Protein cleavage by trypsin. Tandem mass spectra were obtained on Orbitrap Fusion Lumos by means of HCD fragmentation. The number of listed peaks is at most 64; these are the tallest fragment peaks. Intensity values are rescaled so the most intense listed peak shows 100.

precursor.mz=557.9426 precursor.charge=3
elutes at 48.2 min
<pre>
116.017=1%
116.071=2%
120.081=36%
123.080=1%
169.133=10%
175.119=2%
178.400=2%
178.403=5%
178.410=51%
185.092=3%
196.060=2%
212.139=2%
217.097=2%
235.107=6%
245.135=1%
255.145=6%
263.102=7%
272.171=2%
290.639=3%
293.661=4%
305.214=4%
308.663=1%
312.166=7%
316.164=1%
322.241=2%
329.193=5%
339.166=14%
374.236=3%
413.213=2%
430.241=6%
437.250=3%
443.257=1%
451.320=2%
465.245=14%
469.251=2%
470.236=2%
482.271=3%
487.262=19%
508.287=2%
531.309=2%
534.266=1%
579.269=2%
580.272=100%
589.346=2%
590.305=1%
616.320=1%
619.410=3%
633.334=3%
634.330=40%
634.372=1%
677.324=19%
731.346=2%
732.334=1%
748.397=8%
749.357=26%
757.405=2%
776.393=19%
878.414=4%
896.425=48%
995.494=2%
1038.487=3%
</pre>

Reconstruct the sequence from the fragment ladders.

Precursor: m/z 557.9426; charge: 3+; neutral mass: 1670.806 Da.

Stepping through the y ions from the C-terminus, beginning from water plus a proton (19.018):
y1 175.119: +156.101 = R
y2 272.171: +97.052 = P
y3 329.193: +57.022 = G
y4 430.241: +101.048 = T
y5 487.262: +57.021 = G
y6 634.330: +147.068 = F
y7 749.357: +115.027 = D
y8 896.425: +147.068 = F
y9 995.494: +99.069 = V
Going from the last y ion to the whole peptide (MH+): 676.32 = a gap of unknown composition

Series: b; read from: N-terminus; start: a proton (1.007):
b1 465.245: +464.238 = C(+57.02) with the terminal +304.21
b2 580.272: +115.027 = D
b3 677.324: +97.052 = P
b4 776.393: +99.069 = V
b6 1038.487: +262.094 = tentatively D + F, or M + M, order unknown

We match the spectrum to [TMTpro]-C[Carbamidomethyl]DPVFDFGTGPR, calculated mass 1670.805 Da.

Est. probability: 0.99
Identified fragments:
F immonium	120.081
y1	175.119
internal-FD-CO	235.107
y2-NH3	255.145
internal-FD	263.102
y2	272.171
intact tag	305.214
y6-H2O^2	308.663
y3-NH3	312.166
y3	329.193
y4-NH3	413.213
y4	430.241
a1	437.250
b1	465.245
y5-H2O	469.251
y5-NH3	470.236
y5	487.262
b2	580.272
y6-H2O	616.320
y6	634.330
b3	677.324
y7-H2O	731.346
y7-NH3	732.334
a4	748.397
y7	749.357
b4	776.393
y8-H2O	878.414
y8	896.425
y9	995.494
b6	1038.487